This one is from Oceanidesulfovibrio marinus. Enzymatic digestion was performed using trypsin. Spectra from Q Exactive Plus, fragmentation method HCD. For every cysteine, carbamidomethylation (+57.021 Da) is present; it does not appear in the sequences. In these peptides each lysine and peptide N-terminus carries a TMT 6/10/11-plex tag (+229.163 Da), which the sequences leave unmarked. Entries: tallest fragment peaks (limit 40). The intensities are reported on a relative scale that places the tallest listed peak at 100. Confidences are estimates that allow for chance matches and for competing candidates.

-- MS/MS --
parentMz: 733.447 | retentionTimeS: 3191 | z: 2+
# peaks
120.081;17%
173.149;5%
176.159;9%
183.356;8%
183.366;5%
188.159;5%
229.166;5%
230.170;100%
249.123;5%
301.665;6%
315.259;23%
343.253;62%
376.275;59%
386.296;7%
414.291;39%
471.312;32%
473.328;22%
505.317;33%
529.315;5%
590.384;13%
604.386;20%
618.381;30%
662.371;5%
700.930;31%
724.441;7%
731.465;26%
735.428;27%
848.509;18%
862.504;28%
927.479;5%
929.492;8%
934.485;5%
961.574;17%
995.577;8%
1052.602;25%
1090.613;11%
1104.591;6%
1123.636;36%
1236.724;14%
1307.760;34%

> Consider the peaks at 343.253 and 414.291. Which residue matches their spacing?
With a residue mass of 71.037, alanine (A) matches the gap of 71.038.

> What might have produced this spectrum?
LAGFLMVEK
Estimated confidence: 99%
Competing matches: none

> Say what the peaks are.
230.170: cleaved tag, 343.253: b1, 376.275: y1, 414.291: b2, 1123.636: y8, 505.317: y2, 471.312: b3, 618.381: b4, 862.504: b6, 735.428: y4, 731.465: b5, 1052.602: y7, 315.259: a1, 604.386: y3, 848.509: y5, 961.574: b7, 120.081: Imm-F, 590.384: a4, 1090.613: b8, 995.577: y6, 724.441: precursor-18(2+), 386.296: a2

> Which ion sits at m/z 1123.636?
Assignment for m/z 1123.636: y8, i.e. the last 8 residues (AGFLMVEK), charge 1+.

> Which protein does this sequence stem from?
Flavodoxin family protein (E8L03_04890, A0ABX6NCJ3), residues 148 to 156.

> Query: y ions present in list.
y1, y2, y3, y4, y5, y6, y7 and y8.

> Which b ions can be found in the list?
b1, b2, b3, b4, b5, b6, b7 and b8.